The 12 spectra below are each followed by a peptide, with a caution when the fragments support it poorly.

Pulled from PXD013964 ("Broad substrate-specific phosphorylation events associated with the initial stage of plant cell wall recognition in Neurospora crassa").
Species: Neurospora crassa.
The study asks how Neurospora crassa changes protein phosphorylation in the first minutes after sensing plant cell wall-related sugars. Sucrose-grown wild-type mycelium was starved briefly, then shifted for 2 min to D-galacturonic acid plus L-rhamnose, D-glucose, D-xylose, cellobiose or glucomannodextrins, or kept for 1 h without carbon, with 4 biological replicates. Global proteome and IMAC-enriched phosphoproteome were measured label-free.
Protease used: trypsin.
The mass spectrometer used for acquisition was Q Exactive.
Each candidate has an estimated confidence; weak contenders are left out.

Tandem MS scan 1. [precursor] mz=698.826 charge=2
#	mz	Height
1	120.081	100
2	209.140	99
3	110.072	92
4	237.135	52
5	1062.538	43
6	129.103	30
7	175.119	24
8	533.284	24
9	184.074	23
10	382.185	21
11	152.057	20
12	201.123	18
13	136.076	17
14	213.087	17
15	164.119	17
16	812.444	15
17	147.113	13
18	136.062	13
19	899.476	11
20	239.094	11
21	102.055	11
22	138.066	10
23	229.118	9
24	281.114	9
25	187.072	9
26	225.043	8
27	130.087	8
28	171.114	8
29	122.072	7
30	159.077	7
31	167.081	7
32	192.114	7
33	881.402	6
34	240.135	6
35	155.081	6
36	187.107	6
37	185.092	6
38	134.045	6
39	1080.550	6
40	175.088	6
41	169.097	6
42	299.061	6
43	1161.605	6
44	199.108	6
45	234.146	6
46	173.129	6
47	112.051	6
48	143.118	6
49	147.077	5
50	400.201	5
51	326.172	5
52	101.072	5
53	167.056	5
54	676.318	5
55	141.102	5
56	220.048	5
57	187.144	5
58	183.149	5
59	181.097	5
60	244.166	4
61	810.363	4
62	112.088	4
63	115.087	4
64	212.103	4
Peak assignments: 110.072 (immonium H), 112.088 (immonium R-NH3), 120.081 (immonium F), 136.076 (immonium Y), 167.081 (internal SP-H2O), 175.119 (y1), 185.092 (internal SP), 209.140 (a2), 212.103 (internal PN), 237.135 (b2), 382.185 (b3-H2O), 400.201 (b3), 533.284 (y4), 812.444 (y7-H3PO4), 899.476 (y8-H3PO4), 1062.538 (y9-H3PO4), 1161.605 (y10-H3PO4)
Peptide call: HVYSPLS[Phospho]PNFR
Confidence: highly likely
Alternative assignments: HVYS[Phospho]PLSPNFR - less likely
Localization is not certain.
Backbone bonds with an ion: 4 of 10 | Precursor neutral mass: 1395.637 Da

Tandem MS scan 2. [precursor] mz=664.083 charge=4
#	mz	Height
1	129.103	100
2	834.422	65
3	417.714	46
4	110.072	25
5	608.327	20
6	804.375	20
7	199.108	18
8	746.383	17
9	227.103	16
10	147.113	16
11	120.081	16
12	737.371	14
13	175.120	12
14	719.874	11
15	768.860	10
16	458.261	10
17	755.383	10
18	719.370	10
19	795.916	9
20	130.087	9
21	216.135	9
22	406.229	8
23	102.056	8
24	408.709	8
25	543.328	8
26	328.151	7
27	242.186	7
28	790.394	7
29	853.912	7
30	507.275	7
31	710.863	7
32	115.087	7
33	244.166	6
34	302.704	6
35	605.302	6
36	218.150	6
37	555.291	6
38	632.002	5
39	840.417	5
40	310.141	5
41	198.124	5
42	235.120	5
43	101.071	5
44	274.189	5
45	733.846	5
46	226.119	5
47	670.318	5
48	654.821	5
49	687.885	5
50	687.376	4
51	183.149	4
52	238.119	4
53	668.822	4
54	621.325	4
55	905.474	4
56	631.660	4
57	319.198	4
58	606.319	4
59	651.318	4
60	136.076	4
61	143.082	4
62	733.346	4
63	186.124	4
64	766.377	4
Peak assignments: 102.056 (immonium E), 110.072 (immonium H), 115.087 (internal AA-CO), 129.103 (y1-H2O), 130.087 (y1-NH3), 136.076 (immonium Y), 143.082 (internal AA), 147.113 (y1), 198.124 (internal KS-H2O), 199.108 (internal PE-CO), 216.135 (internal KS), 218.150 (y2), 227.103 (internal PE), 235.120 (internal PH), 242.186 (b2), 310.141 (internal PET-H2O), 319.198 (y3), 328.151 (internal PET), 406.229 (y4), 408.709 (y8-H2O^2), 417.714 (y8^2), 458.261 (b4), 507.275 (y5), 605.302 (internal PHVEAA), 608.327 (y6), 621.325 (b5), 668.822 (b11^2), 719.874 (b13-H3PO4^2), 733.346 (b12^2), 733.846 (b12^2 iso1), 737.371 (y7), 755.383 (b14-H3PO4^2), 768.860 (b13^2), 804.375 (b14^2), 834.422 (y8), 853.912 (b15^2), 905.474 (b8-H3PO4)
Peptide call: KLTDYKSS[Phospho]PHVEAAVIPETTSTAK
Confidence: more likely than not
Alternative assignments: KLTDYKS[Phospho]SPHVEAAVIPETTSTAK - less likely
Localization is not certain.
Precursor neutral mass: 2652.303 Da

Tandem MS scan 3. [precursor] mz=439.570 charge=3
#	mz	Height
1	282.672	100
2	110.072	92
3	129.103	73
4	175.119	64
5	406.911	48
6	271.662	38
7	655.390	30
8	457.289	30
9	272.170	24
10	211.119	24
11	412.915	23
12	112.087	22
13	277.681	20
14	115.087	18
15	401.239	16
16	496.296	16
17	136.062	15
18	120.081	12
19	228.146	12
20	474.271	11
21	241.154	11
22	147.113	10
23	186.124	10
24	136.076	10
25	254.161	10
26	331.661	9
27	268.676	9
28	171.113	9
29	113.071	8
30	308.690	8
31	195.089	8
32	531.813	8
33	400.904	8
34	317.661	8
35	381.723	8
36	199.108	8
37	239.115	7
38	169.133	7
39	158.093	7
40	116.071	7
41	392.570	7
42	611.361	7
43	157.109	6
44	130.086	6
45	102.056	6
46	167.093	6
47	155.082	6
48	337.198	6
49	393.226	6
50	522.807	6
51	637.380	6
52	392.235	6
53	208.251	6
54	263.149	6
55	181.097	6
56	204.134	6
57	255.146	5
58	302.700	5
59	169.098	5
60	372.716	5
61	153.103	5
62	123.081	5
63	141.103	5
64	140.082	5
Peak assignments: 112.087 (immonium R-NH3), 120.081 (immonium F), 141.103 (b3-H2O^2), 157.109 (y1-H2O), 158.093 (y1-NH3), 169.098 (b2-NH3), 175.119 (y1), 186.124 (b2), 331.661 (y6^2), 393.226 (y3)
Peptide call: KGLGDLAGDPAFR
Confidence: highly likely
Alternative assignments: none in contention
Backbone bonds with an ion: 4 of 12 | Precursor neutral mass: 1315.688 Da

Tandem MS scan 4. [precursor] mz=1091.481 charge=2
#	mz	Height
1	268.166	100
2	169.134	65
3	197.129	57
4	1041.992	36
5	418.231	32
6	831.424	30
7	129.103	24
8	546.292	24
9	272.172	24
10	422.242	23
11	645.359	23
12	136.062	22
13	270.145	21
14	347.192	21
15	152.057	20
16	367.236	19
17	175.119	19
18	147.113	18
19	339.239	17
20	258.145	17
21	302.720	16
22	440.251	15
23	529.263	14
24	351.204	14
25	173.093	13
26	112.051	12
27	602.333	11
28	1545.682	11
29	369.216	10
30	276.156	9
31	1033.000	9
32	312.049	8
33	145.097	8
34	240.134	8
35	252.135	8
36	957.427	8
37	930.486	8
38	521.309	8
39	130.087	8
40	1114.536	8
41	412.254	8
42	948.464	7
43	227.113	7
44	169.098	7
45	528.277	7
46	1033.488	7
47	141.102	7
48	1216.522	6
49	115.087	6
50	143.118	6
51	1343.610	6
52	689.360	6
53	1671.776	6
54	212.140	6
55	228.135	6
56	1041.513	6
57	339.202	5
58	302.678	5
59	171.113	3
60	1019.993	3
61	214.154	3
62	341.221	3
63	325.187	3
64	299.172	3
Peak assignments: 129.103 (y1-H2O), 130.087 (y1-NH3), 145.097 (a2), 147.113 (y1), 173.093 (b2), 252.135 (b3-H2O), 258.145 (y2-H2O), 268.166 (internal APV), 270.145 (b3), 276.156 (y2), 299.172 (internal VQA), 339.202 (internal APVA), 341.221 (a4), 347.192 (y3), 351.204 (b4-H2O), 367.236 (internal PVAV), 369.216 (b4), 412.254 (a5), 418.231 (y4), 422.242 (b5-H2O), 440.251 (b5), 521.309 (b6-H2O), 528.277 (y5-H2O), 529.263 (y5-NH3), 546.292 (y5), 645.359 (y6), 831.424 (y8), 930.486 (y9), 1114.536 (y11-H3PO4), 1343.610 (y13-H3PO4), 1545.682 (y15-H3PO4)
Peptide call: TAPVAVSDNDDS[Phospho]VGEVQAAEK
Confidence: highly likely
Alternative assignments: none in contention
Backbone bonds with an ion: 12 of 20 | Precursor neutral mass: 2180.947 Da

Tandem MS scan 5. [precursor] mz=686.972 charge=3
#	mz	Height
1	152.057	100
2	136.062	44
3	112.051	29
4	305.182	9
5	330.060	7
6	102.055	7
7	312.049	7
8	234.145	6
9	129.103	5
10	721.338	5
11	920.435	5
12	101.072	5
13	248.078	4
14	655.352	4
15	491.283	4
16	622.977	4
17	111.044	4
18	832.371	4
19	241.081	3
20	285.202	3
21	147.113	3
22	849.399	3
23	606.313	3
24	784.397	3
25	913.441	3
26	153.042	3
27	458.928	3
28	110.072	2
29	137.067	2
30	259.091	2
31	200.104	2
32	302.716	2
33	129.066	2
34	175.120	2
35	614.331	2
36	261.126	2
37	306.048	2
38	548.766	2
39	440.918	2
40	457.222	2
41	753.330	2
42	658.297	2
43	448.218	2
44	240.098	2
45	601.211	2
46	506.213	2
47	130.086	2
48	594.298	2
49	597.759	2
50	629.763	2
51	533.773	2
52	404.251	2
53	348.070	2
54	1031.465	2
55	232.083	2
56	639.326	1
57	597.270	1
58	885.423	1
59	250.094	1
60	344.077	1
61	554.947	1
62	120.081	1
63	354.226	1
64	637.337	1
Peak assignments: 101.072 (immonium Q), 102.055 (immonium E), 129.103 (y1-H2O), 130.086 (y1-NH3), 147.113 (y1), 234.145 (y2), 285.202 (b2), 305.182 (y3), 354.226 (b3-H3PO4), 404.251 (y4), 457.222 (b8-H3PO4^2), 491.283 (y5), 506.213 (b8^2), 606.313 (y6), 655.352 (b6-H3PO4), 721.338 (y7), 753.330 (b6), 784.397 (b7-H3PO4), 832.371 (y8-NH3), 849.399 (y8), 913.441 (b8-H3PO4), 920.435 (y9), 1031.465 (y10-NH3)
Peptide call: RKS[Phospho]TAEEEQAQDDSVASK
Confidence: more likely than not
Alternative assignments: RKST[Phospho]AEEEQAQDDSVASK - less likely
Localization is not certain.
Precursor neutral mass: 2057.894 Da

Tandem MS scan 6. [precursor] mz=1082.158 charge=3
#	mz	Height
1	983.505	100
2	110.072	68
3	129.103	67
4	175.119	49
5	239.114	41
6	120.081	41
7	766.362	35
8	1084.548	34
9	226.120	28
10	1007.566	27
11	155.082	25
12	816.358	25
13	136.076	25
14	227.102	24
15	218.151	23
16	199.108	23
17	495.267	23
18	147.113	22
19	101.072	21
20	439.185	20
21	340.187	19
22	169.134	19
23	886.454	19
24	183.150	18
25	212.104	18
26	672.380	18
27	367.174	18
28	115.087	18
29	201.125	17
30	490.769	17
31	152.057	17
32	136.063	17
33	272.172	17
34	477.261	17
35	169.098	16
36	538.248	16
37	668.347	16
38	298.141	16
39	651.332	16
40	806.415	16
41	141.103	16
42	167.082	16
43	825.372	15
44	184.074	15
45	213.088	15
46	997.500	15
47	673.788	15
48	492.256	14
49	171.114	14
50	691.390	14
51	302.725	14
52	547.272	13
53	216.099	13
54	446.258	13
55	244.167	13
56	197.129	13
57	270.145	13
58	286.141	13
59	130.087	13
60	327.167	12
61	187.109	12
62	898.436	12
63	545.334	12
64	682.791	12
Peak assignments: 110.072 (immonium H), 129.103 (y1-H2O), 130.087 (y1-NH3), 147.113 (y1), 201.125 (y2-NH3), 216.099 (internal AGS), 218.151 (y2), 239.114 (b2), 286.141 (internal DIG), 367.174 (b4), 439.185 (internal PPED), 446.258 (y4), 477.261 (b5-H2O), 492.256 (y9^2), 495.267 (b5), 538.248 (b11-H2O^2), 545.334 (y5), 651.332 (internal PPEDVL), 682.791 (b14-H3PO4^2), 691.390 (b7), 806.415 (b8), 886.454 (y8), 983.505 (y9), 1084.548 (y10)
Peptide call: HTGAKPVDGDDS[Phospho]SDIGDVAGSVTPPEDVLDAK
Confidence: about even
Alternative assignments: HTGAKPVDGDDSS[Phospho]DIGDVAGSVTPPEDVLDAK - about even
Localization is not certain.
Precursor neutral mass: 3243.452 Da

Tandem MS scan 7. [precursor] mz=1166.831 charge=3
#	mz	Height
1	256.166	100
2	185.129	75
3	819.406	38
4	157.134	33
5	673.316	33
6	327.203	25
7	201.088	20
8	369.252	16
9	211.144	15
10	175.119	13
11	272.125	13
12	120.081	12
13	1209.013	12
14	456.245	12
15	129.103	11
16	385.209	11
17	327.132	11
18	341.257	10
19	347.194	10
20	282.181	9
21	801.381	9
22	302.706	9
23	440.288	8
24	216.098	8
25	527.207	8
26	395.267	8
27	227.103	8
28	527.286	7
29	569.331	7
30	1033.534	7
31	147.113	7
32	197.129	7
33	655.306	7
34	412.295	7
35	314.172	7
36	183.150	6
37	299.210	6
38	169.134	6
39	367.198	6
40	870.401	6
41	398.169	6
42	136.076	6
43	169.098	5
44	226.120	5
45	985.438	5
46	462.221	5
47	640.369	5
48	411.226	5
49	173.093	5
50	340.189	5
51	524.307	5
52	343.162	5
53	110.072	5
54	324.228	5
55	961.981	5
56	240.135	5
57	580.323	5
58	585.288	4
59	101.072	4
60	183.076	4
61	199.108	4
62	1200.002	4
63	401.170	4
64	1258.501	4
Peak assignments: 101.072 (immonium Q), 110.072 (immonium H), 129.103 (y1-H2O), 147.113 (y1), 157.134 (a2), 169.098 (internal AP), 169.134 (internal PV-CO), 173.093 (internal AE-CO), 183.076 (internal AE-H2O), 185.129 (b2), 197.129 (internal PV), 201.088 (internal AE), 216.098 (internal SQ), 226.120 (internal QP), 256.166 (b3), 272.125 (internal AEA), 314.172 (internal LAE), 327.132 (internal PND), 341.257 (a4), 347.194 (y3), 369.252 (b4), 385.209 (internal ALAE), 398.169 (internal APND), 401.170 (internal AEAE), 412.295 (a5), 440.288 (b5), 462.221 (y4), 569.331 (b6), 640.369 (b7), 655.306 (y6-H2O), 673.316 (y6), 801.381 (y8), 870.401 (y9-H3PO4), 1209.013 (y23-H3PO4^2)
Peptide call: ALALAEAESQPVTESEAAHDEHEDS[Phospho]GAPNDAEK
Confidence: highly likely
Alternative assignments: none in contention
Backbone bonds with an ion: 11 of 32 | Precursor neutral mass: 3497.471 Da

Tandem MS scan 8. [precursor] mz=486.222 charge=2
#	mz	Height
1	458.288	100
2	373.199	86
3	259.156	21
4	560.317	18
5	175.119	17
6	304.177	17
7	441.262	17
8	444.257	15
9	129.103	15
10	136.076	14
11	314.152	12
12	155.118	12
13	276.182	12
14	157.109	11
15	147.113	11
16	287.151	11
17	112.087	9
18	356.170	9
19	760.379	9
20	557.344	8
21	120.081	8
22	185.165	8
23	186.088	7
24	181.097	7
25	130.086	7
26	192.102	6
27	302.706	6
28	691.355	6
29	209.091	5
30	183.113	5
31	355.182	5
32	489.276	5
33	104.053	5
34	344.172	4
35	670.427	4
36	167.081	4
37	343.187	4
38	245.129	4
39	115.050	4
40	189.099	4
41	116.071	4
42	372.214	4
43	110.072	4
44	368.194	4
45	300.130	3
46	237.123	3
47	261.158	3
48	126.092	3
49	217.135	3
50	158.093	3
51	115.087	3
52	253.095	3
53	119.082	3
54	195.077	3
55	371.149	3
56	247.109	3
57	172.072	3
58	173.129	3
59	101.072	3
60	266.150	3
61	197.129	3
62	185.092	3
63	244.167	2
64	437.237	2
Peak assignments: 104.053 (immonium M), 112.087 (immonium R-NH3), 157.109 (y1-H2O), 158.093 (y1-NH3), 175.119 (y1), 183.113 (b2-H3PO4), 253.095 (a2), 314.152 (b3-H3PO4), 437.237 (precursor-H3PO4^2), 489.276 (y4), 560.317 (y5), 691.355 (y6)
Peptide call: S[Phospho]LMASNLR
Confidence: highly likely
Alternative assignments: none in contention
Backbone bonds with an ion: 4 of 7 | Precursor neutral mass: 970.429 Da

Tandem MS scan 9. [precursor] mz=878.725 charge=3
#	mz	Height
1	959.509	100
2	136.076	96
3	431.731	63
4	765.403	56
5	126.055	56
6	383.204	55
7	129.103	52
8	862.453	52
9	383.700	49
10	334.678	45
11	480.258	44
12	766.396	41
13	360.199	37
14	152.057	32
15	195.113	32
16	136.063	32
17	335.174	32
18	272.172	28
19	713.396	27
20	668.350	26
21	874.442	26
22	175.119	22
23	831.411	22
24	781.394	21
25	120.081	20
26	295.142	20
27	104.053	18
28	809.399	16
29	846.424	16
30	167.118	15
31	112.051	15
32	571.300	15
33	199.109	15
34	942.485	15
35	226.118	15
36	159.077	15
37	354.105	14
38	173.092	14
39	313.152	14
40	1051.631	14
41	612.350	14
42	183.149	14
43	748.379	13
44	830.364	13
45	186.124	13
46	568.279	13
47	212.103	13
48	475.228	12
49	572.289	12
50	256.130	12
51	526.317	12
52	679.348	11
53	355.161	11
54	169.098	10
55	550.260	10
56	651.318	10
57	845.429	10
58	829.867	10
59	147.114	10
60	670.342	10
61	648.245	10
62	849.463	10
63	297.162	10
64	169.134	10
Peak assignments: 104.053 (immonium M), 136.076 (immonium Y), 159.077 (internal AS), 167.118 (internal PP-CO), 169.098 (internal PA), 173.092 (b2), 175.119 (y1), 195.113 (internal PP), 199.109 (internal TP), 212.103 (internal PN), 256.130 (b3-H3PO4), 295.142 (internal PNT-H2O), 313.152 (internal PNT), 334.678 (y7^2), 354.105 (b3), 360.199 (y4), 383.204 (y8^2), 431.731 (y9^2), 480.258 (y10^2), 568.279 (b6-H3PO4), 571.300 (y6), 648.245 (b6-H2O), 651.318 (y7-NH3), 668.350 (y7), 748.379 (y8-NH3), 765.403 (y8), 845.429 (y9-NH3), 862.453 (y9), 942.485 (y10-NH3), 959.509 (y10)
Peptide call: TAT[Phospho]PNTPASTSNMASYPPPPPNGAGR
Confidence: more likely than not
Alternative assignments: T[Phospho]ATPNTPASTSNMASYPPPPPNGAGR - less likely; TATPNT[Phospho]PASTSNMASYPPPPPNGAGR - less likely
Localization is not certain.
Precursor neutral mass: 2633.153 Da

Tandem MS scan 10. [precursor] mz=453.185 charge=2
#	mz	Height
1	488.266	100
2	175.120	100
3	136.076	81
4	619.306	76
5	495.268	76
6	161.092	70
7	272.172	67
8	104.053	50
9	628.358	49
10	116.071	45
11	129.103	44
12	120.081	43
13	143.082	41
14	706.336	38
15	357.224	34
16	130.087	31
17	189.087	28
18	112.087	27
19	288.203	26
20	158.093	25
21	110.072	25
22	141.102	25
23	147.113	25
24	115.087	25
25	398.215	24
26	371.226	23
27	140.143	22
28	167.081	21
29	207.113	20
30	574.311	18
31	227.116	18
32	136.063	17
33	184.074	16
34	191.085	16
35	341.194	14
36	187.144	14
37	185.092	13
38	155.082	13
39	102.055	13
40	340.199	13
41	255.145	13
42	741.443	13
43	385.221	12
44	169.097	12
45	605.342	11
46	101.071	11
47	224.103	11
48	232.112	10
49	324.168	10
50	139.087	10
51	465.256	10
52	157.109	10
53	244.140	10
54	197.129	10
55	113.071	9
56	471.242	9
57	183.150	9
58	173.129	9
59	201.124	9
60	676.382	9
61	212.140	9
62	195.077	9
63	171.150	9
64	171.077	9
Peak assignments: 104.053 (immonium M), 112.087 (immonium R-NH3), 157.109 (y1-H2O), 158.093 (y1-NH3), 161.092 (a2), 171.077 (b2-H2O), 175.120 (y1), 189.087 (b2), 288.203 (y2), 357.224 (y3-H3PO4), 488.266 (y4-H3PO4), 619.306 (y5-H3PO4), 706.336 (y6-H3PO4)
Peptide call: TSMMS[Phospho]LR
Confidence: almost certain
Alternative assignments: none in contention
Backbone bonds with an ion: 3 of 6 | Precursor neutral mass: 904.355 Da

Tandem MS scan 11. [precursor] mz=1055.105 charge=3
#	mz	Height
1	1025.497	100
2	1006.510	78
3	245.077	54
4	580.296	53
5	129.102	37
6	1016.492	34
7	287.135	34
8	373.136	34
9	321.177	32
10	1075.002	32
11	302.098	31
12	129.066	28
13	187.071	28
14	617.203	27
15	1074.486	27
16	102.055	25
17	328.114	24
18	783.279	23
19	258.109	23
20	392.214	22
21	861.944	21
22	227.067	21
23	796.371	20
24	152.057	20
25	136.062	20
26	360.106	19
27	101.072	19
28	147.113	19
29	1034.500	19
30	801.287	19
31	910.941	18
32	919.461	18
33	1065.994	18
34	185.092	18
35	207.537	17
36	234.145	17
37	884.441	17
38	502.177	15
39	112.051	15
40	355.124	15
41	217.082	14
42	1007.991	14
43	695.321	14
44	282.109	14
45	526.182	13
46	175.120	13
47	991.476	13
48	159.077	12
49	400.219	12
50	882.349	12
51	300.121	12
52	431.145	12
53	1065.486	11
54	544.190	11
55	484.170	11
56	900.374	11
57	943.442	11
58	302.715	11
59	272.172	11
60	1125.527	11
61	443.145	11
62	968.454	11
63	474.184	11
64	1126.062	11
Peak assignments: 101.072 (a2), 102.055 (immonium E), 129.066 (b2), 129.102 (y1-H2O), 147.113 (y1), 234.145 (y2), 258.109 (b3), 302.098 (internal GED), 321.177 (y3), 328.114 (internal PDD), 355.124 (b4-H2O), 360.106 (internal DED), 373.136 (b4), 392.214 (y4), 474.184 (a5), 484.170 (b5-H2O), 502.177 (b5), 580.296 (y6), 617.203 (b6), 695.321 (y7), 796.371 (y8), 801.287 (b8-H2O), 968.454 (y18-H3PO4^2), 1006.510 (y10), 1074.486 (y20-H3PO4^2)
Peptide call: AGEDEDTTVPDDASIRS[Phospho]HT[Phospho]PLTDSTASSK
Confidence: about even
Alternative assignments: AGEDEDTTVPDDAS[Phospho]IRSHT[Phospho]PLTDSTASSK - less likely; AGEDEDTTVPDDAS[Phospho]IRS[Phospho]HTPLTDSTASSK - less likely
Localization is not certain.
Precursor neutral mass: 3162.293 Da

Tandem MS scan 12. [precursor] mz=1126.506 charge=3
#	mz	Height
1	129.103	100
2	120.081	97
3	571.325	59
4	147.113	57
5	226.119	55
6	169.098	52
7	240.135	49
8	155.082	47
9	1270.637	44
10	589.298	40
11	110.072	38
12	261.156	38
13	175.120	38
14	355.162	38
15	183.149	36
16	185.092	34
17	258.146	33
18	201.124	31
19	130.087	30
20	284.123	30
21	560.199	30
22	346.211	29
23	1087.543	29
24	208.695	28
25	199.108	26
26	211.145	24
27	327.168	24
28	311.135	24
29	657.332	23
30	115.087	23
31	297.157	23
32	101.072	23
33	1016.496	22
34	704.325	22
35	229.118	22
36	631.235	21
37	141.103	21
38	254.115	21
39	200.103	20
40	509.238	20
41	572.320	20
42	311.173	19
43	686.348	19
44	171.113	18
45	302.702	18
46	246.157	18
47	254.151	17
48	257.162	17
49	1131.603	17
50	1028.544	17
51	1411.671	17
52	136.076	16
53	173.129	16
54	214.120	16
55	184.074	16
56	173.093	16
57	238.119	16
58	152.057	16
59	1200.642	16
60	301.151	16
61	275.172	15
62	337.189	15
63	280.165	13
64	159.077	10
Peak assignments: 101.072 (immonium Q), 110.072 (immonium H), 129.103 (y1-H2O), 130.087 (y1-NH3), 147.113 (y1), 257.162 (y2-H2O), 258.146 (y2-NH3), 275.172 (y2), 346.211 (y3), 589.298 (y5), 704.325 (y6), 1270.637 (y11)
Peptide call: STTTGPTSLADELS[Phospho]DAVDHEPIQEVDNEAQK
Confidence: less likely
Alternative assignments: STTTGPTS[Phospho]LADELSDAVDHEPIQEVDNEAQK - less likely; STTT[Phospho]GPTSLADELSDAVDHEPIQEVDNEAQK - less likely; S[Phospho]TTTGPTSLADELSDAVDHEPIQEVDNEAQK - less likely
Localization is not certain.
Precursor neutral mass: 3376.496 Da